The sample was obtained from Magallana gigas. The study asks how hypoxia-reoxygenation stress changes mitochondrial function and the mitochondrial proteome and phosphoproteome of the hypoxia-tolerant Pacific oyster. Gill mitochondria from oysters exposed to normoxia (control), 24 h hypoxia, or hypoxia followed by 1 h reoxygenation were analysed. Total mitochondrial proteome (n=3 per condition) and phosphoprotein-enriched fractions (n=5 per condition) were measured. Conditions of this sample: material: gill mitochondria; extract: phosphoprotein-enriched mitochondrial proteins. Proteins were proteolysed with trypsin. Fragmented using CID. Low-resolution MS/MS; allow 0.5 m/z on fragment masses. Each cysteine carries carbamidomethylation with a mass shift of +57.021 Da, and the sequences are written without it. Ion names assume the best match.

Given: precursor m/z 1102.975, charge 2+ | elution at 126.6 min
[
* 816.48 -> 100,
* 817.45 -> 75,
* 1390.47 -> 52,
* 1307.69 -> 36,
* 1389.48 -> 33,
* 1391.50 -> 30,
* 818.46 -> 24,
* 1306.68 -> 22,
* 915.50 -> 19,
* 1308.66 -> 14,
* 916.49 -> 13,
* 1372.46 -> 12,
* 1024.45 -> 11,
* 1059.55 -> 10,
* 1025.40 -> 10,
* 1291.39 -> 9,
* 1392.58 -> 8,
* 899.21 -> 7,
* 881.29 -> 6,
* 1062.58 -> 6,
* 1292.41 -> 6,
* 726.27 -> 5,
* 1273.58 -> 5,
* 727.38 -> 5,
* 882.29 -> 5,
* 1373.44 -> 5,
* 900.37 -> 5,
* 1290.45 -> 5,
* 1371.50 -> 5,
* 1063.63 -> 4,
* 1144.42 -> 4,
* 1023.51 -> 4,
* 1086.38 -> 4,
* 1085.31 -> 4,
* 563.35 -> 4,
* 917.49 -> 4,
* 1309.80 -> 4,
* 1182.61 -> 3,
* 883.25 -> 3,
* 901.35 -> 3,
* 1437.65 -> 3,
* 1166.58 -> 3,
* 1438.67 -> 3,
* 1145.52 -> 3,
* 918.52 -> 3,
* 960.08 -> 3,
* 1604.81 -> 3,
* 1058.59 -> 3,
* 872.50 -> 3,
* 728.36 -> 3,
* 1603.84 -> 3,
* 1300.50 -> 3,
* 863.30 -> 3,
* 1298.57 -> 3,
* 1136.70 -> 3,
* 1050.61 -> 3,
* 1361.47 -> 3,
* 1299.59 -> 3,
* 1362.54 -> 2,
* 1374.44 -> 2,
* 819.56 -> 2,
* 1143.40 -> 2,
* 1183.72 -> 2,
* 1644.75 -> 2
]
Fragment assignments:
816.48,y8
915.50,y9
1062.58,y10
1306.68,y12
1437.65,y13
899.21,b7
1143.40,b9
1290.45,b10
1389.48,b11
881.29,b7-18
1371.50,b11-18
1372.46,b11-17
1361.47,a11
900.37,b7 iso1
916.49,y9 iso1
1063.63,y10 iso1
1373.44,b11-17 iso1
1438.67,y13 iso1
Call: TGECCCMPFFVPGGTVVMR
Confidence: 0.90
Mods: only the fixed ones | Calculated monoisotopic mass: 2203.9345 Da | Backbone bonds with an ion: 5 of 18 | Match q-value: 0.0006 | Neutral mass: 2203.935 Da